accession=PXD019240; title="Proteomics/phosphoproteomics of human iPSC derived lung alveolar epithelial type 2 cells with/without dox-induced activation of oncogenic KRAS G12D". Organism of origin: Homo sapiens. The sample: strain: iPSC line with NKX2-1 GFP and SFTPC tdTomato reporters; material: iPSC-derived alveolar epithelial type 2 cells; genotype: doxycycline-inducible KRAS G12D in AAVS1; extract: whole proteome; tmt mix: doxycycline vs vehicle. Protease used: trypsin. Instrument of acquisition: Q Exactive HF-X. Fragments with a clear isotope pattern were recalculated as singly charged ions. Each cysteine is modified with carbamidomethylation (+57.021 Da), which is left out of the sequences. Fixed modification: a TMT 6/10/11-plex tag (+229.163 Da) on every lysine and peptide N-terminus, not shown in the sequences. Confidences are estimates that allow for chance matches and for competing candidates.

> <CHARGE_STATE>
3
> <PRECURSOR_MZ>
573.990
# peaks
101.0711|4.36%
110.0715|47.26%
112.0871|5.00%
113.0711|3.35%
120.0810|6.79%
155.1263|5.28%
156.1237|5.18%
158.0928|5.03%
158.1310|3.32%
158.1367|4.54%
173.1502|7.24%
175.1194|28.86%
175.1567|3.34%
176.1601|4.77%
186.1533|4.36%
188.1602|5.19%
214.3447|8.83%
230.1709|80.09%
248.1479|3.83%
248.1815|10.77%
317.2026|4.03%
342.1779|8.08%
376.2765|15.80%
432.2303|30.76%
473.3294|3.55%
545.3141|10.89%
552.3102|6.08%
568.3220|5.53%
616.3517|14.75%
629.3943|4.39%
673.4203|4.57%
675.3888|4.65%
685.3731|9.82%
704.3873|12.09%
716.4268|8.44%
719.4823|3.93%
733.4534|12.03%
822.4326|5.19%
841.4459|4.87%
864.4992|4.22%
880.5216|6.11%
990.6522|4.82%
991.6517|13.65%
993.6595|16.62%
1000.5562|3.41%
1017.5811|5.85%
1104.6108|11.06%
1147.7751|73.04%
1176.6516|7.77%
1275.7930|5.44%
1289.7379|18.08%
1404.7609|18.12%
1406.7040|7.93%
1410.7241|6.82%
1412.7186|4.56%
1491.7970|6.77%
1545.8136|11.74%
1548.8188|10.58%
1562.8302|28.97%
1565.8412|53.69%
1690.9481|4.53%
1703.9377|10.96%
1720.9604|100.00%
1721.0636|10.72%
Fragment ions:
175.1194	y1+
733.4534	y4+
880.5216	y5+
1017.5811	y6+
1104.6108	y7+
317.2026	b1+
432.2303	b2+
545.3141	b3+
616.3517	b4+
158.0928	y1-NH3+
629.3943	y3-NH3+
716.4268	y4-NH3+
1000.5562	y6-NH3+
685.3731	b5-H2O+
822.4326	b6-H2O+
110.0715	imm H
112.0871	imm R-NH3
120.0810	imm F
230.1709	whole tag
Candidates: {"SDIASHFSNKR": 0.99}
Calculated monoisotopic mass: 1718.9470 Da; Share of listed intensity explained: 35%; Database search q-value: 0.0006; Species: Homo sapiens